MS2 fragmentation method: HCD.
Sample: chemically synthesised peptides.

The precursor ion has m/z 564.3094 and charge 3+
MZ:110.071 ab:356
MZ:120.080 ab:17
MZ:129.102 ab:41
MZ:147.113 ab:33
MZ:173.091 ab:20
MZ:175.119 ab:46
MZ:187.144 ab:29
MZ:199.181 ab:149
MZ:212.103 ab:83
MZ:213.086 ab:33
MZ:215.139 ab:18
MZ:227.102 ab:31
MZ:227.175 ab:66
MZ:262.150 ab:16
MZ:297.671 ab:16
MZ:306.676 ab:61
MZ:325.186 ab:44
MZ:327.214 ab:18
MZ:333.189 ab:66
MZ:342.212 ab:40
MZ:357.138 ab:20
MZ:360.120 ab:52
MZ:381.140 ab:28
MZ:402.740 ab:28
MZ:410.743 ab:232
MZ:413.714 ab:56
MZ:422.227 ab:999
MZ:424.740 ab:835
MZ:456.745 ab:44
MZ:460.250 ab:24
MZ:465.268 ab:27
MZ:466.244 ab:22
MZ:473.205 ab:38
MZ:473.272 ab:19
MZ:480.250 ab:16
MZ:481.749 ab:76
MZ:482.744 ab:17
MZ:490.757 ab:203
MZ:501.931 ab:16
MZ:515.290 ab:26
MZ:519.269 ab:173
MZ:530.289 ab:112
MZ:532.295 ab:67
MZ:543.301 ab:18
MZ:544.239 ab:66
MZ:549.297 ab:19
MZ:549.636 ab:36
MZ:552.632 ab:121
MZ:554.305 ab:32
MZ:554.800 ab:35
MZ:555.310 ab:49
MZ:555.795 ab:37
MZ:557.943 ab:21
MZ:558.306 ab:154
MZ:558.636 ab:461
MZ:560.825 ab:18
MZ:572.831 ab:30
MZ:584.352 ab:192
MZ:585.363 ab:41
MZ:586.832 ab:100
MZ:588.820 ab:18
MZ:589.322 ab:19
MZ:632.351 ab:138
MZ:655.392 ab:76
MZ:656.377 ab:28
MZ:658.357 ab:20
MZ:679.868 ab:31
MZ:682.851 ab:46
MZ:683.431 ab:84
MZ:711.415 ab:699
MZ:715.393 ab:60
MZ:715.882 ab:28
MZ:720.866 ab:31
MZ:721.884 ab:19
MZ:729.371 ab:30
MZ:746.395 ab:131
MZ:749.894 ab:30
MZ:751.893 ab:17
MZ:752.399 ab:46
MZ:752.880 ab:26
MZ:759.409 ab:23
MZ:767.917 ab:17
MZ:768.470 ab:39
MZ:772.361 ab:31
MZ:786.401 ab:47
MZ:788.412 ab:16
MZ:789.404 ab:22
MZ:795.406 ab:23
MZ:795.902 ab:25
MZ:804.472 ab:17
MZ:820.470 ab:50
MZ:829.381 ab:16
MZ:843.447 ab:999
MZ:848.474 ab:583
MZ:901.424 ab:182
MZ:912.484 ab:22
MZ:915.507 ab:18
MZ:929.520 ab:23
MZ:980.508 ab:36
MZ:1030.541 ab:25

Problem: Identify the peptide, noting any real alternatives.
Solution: GLRTSPVHPNLWASR - secure, 99%

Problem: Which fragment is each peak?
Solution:
843.447: y7
422.227: y7++
424.740: b8++
711.415: b7
848.474: b8
558.636: prec-NH3+++
110.071: H immonium
490.757: y8++
519.269: y4
558.306: prec-H2O+++
632.351: y5
746.395: y6
530.289: b10++
586.832: b11++
212.103: internal PN
481.749: y8-H2O++
333.189: y3
306.676: b6++
715.393: b13++
413.714: y7-NH3++
682.851: y12++
752.399: y13-NH3++
175.119: y1
325.186: internal PNL
980.508: y8
679.868: b12++
749.894: b14-H2O++
729.371: y6-NH3
515.290: b5
589.322: y10++ iso1
473.272: b9++
588.820: y10++
327.214: b3
297.671: b6-H2O++
262.150: y2

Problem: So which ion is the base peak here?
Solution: The signal at m/z 843.447 is annotated y7: the last 7 residues (PNLWASR), charge 1+.

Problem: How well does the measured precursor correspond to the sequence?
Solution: The m/z calculates to 564.3094, so the error is 0.0 ppm.

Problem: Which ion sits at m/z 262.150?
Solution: m/z 262.150 corresponds to y2, i.e. the last 2 residues (SR), charge 1+.

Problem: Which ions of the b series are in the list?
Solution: b3, b5, b6, b7, b8, b9, b10, b11, b12 and b13.